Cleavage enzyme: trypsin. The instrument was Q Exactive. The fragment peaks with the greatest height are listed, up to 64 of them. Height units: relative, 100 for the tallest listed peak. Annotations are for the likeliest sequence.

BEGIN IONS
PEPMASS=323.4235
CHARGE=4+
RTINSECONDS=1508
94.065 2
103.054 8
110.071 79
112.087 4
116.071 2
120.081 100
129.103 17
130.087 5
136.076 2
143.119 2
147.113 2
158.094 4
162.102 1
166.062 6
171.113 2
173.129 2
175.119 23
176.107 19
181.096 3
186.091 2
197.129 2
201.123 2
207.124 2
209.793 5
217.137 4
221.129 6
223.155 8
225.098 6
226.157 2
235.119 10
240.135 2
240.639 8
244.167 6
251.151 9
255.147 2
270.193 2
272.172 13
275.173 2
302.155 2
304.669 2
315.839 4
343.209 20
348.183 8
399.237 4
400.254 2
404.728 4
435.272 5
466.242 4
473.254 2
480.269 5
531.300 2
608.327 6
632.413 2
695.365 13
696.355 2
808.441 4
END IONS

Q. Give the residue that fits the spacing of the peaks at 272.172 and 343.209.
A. The residue matching the gap of 71.037 is alanine (A), residue mass 71.037.

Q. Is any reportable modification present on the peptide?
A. No, none to report.

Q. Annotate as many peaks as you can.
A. 175.12 -> y1 +R, 272.17 -> y2 +P, 343.21 -> y3 +A, 480.27 -> y4 +H, 240.64 -> y4(2+), 608.33 -> y6 +GA, 304.67 -> y6(2+), 695.37 -> y7 +S, 348.18 -> y7(2+), 808.44 -> y8 +L, 404.73 -> y8(2+), 473.25 -> y9(2+) +H, 315.84 -> y9(3+), 158.09 -> y1-NH3, 255.15 -> y2-NH3, 221.13 -> a2, 173.13 -> internal LS-CO, 201.12 -> internal LS, 207.12 -> internal PH-CO, 223.16 -> internal HL-CO, 235.12 -> internal PH, 251.15 -> internal HL, 110.07 -> imm. H, 112.09 -> imm. R-NH3, 120.08 -> imm. F

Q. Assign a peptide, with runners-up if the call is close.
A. FTPHLSGAHAPR (confidence 99%)

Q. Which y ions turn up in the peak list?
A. y1, y2, y3, y4, y6, y7, y8 and y9.

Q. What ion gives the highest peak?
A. Identity of m/z 120.081: imm. F - the immonium ion of phenylalanine.

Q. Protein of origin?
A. Uncharacterized protein (BN1205_092210, B6KGI0), residues 535 to 546.